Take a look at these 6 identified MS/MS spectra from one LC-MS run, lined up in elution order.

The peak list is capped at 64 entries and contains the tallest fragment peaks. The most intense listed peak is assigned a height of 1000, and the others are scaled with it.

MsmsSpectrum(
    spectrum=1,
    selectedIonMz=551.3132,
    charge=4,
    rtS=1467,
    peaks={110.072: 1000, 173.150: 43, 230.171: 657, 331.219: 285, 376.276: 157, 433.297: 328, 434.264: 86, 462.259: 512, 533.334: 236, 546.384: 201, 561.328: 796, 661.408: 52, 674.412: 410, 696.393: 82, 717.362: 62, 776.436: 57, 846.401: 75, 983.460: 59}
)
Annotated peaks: 110.072: imm H, 230.171: tag ion, 331.219: b1, 376.276: y1, 433.297: y2, 434.264: a2, 462.259: b2, 533.334: a3, 546.384: y3, 561.328: b3, 661.408: y4, 674.412: b4, 696.393: y8 2+, 717.362: internal K(tmt)EDD, 776.436: y5
What it could be:
#1 (tmt)-TMVIHEK(tmt)EDDLGK(tmt) - 99%
Modified residues: a TMT 6/10/11-plex tag on the N-terminus, a TMT 6/10/11-plex tag on K7 and a TMT 6/10/11-plex tag on K13; Theoretical neutral mass: 2201.2334 Da; Matched intensity: 97%

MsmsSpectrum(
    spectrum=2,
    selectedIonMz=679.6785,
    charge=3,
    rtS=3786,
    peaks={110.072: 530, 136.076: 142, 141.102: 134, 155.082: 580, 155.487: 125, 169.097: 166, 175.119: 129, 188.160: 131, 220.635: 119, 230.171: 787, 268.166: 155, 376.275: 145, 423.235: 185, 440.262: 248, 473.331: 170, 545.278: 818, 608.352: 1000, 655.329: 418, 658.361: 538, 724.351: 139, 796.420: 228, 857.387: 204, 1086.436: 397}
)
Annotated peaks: 136.076: imm Y, 175.119: y1, 220.635: y4 2+, 230.171: tag ion, 423.235: y4-NH3, 440.262: y4, 608.352: y6, 655.329: b3, 724.351: b4-H2O, 857.387: b5, 1086.436: b7-H2O
What it could be:
#1 (tmt)-YFDSDC(cam)SLVLPAPPAR - 90%
Modified residues: a TMT 6/10/11-plex tag on the N-terminus and carbamidomethylation on C6; Theoretical neutral mass: 2036.0240 Da; Matched intensity: 50%

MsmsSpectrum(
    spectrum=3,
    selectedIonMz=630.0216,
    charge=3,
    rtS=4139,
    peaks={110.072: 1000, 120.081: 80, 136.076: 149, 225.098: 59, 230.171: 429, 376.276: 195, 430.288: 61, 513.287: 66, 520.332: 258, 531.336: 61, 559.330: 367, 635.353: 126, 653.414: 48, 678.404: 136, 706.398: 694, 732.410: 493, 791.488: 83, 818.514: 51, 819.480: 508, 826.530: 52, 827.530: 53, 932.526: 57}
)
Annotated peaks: 110.072: imm H, 120.081: imm F, 225.098: internal HS, 230.171: tag ion, 376.276: y1, 430.288: b2, 513.287: b7-H2O 2+, 520.332: y3, 531.336: a3, 559.330: b3, 635.353: y4, 678.404: a4, 706.398: b4, 732.410: y5, 791.488: a5, 819.480: b5, 932.526: y7
What it could be:
#1 (tmt)-ISEFIHSLPDSGK(tmt) - 99%
Modified residues: a TMT 6/10/11-plex tag on the N-terminus and a TMT 6/10/11-plex tag on K13; Theoretical neutral mass: 1887.0508 Da; Matched intensity: 93%

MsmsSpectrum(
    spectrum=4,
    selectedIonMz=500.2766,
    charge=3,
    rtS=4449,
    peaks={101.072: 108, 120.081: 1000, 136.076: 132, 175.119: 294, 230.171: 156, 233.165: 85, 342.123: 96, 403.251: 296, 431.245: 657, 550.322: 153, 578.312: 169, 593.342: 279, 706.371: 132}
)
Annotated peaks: 101.072: imm Q, 120.081: imm F, 175.119: y1, 230.171: tag ion, 403.251: a3, 431.245: b3, 550.322: a4, 578.312: b4, 593.342: y5, 706.371: b5
What it could be:
#1 (tmt)-GGSFQTVSALFR - 90%
Modified residues: a TMT 6/10/11-plex tag on the N-terminus; Theoretical neutral mass: 1497.8143 Da; Matched intensity: 91%

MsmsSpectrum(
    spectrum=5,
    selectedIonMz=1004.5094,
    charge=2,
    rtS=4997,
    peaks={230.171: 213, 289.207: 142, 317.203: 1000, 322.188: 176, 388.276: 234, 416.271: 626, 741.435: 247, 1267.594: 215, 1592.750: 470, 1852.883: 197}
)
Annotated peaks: 230.171: tag ion, 289.207: a1, 317.203: b1, 322.188: y2, 388.276: a2, 416.271: b2, 741.435: b5, 1267.594: y10, 1592.750: y13
What it could be:
#1 (tmt)-SVPLDFSPDQIEEFR - 90%
Modified residues: a TMT 6/10/11-plex tag on the N-terminus; Theoretical neutral mass: 2007.0152 Da; Matched intensity: 94%

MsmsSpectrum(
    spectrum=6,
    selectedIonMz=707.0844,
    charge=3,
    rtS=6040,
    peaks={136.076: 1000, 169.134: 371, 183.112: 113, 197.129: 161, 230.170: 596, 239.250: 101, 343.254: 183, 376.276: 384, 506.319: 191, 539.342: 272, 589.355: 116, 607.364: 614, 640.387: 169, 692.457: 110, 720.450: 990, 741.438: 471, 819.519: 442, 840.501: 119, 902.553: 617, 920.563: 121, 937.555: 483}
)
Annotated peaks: 136.076: imm Y, 169.134: internal VP-CO, 197.129: internal VP, 230.170: tag ion, 343.254: b1, 376.276: y1, 506.319: b2, 539.342: y2, 589.355: b3-H2O, 607.364: b3, 640.387: y3, 692.457: a4, 720.450: b4, 741.438: y4, 819.519: b5, 840.501: y5, 902.553: b6-H2O, 920.563: b6, 937.555: y6
What it could be:
#1 (tmt)-LYTLVTYVPVTTYK(tmt) - 99%
Modified residues: a TMT 6/10/11-plex tag on the N-terminus and a TMT 6/10/11-plex tag on K14; Theoretical neutral mass: 2118.2382 Da; Matched intensity: 97%

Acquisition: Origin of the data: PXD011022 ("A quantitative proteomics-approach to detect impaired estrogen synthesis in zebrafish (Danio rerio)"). Source organism: Danio rerio. Tissue homogenized in urea/thiourea/CHAPS/TEAB; TCEP reduction, iodoacetamide alkylation, overnight trypsin digestion; TMT-6plex labelling and pooling; nanoLC gradient 5–95% acetonitrile, data-dependent acquisition on Q Exactive. Sample details: material: liver; time: 21 days exposure. The protein sample was treated with trypsin for digestion. The mass spectrometer used for acquisition was Q Exactive.